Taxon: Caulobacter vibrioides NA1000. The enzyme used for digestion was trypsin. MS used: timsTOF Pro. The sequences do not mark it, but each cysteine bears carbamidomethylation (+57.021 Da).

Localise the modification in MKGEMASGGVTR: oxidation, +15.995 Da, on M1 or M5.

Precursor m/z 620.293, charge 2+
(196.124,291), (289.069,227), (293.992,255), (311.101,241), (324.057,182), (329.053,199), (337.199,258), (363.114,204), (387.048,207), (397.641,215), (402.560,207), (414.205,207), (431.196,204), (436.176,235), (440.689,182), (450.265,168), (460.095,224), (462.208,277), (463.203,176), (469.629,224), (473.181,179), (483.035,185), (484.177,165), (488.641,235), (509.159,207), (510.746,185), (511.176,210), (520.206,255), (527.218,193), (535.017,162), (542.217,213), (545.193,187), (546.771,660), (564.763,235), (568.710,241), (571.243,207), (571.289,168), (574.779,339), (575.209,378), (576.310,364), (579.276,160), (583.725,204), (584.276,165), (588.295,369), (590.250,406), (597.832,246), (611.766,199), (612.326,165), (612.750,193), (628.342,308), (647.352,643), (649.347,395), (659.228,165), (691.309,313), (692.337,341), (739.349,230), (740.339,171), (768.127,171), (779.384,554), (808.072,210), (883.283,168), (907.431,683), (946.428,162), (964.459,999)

The site is M1, that is, M[Oxidation]KGEMASGGVTR. M1, not M5, is consistent with y11^2 at 546.771, y9 at 907.431 and y10 at 964.459.

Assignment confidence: 0.99
Fragment ions: 576.31 y6, 647.35 y7, 907.43 y9, 964.46 y10, 546.77 y11^2, 462.21 b4, 946.43 b10-H2O, 588.30 precursor-CH4SO^2